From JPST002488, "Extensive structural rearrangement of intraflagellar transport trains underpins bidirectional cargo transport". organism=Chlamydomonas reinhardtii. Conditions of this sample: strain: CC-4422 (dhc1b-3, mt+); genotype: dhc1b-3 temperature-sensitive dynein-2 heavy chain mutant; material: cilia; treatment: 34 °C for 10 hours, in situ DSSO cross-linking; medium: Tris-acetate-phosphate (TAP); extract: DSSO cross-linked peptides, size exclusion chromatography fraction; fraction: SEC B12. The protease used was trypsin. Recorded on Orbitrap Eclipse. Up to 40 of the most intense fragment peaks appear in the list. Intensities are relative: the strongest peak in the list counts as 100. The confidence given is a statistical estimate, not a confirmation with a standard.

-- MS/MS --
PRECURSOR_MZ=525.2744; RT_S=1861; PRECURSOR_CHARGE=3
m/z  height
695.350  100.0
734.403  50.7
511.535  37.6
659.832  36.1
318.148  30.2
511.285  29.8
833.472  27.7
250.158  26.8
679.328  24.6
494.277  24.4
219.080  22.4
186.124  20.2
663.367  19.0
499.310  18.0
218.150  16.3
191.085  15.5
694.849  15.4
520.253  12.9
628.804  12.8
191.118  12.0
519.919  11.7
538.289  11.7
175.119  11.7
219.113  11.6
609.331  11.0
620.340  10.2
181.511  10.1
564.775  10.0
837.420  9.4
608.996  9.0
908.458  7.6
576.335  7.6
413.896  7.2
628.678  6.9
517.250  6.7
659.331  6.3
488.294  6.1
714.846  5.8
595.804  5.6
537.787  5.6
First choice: GKAGADALFEDPARR
Confidence in the match: 0.90
Other candidates: none found
Backbone bonds with an ion: 5 of 14; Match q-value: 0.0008; Measured neutral mass: 1572.801 Da; Order taken from the database: G1-K2, G4-D6, A7-D11, P12-R14
Interpreted peaks: 175.119 is y1+; 499.310 is y4+; 250.158 is y4++; 537.787 is y9++; 659.331 is y12++; 694.849 is y13++; 186.124 is b2+